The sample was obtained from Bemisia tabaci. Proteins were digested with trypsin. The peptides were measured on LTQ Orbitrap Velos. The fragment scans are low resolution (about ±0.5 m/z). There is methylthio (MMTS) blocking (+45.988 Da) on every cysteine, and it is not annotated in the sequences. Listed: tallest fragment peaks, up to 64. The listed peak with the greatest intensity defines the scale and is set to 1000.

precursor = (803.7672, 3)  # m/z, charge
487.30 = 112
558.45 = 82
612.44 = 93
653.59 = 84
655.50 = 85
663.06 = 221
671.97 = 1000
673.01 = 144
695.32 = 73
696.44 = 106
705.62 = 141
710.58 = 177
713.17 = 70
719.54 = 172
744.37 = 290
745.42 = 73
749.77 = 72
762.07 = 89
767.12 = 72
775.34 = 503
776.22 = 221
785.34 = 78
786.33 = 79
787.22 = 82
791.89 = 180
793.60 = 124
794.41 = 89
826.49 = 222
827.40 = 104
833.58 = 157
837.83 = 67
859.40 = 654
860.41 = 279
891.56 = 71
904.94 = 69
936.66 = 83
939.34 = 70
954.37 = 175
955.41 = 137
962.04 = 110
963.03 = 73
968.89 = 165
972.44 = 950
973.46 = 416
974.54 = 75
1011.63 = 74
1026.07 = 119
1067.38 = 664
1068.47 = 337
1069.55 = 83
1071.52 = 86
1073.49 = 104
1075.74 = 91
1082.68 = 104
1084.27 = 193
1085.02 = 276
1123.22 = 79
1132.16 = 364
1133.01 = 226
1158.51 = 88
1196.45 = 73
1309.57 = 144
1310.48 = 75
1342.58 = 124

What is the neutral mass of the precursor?
It comes to 2408.280 Da, via (m/z − 1.00728) × 3.

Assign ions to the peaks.
487.30 (y4); 671.97 (y13^2+); 719.54 (b14^2+ or y14-18^2+); 744.37 (y7); 745.42 (y7 iso1); 786.33 (y15^2+); 833.58 (b16^2+); 859.40 (y8); 860.41 (y8 iso1); 954.37 (b9); 962.04 (b19^2+); 972.44 (y9); 973.46 (y9 iso1); 1026.07 (b20^2+); 1067.38 (b10); 1068.47 (b10 iso1); 1071.52 (y10); 1073.49 (b21-18^2+); 1082.68 (b21^2+); 1085.02 (y21^2+); 1123.22 (b22-18^2+); 1132.16 (b22^2+); 1158.51 (y11); 1342.58 (y13)

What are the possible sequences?
* LKPGQSIDDIPSSVLDDAAQLVK | secure, 99%

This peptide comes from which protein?
Coiled-coil domain-containing protein 25 (BEMITA_LOCUS1602, A0A9P0EZJ2), residues 53 to 75.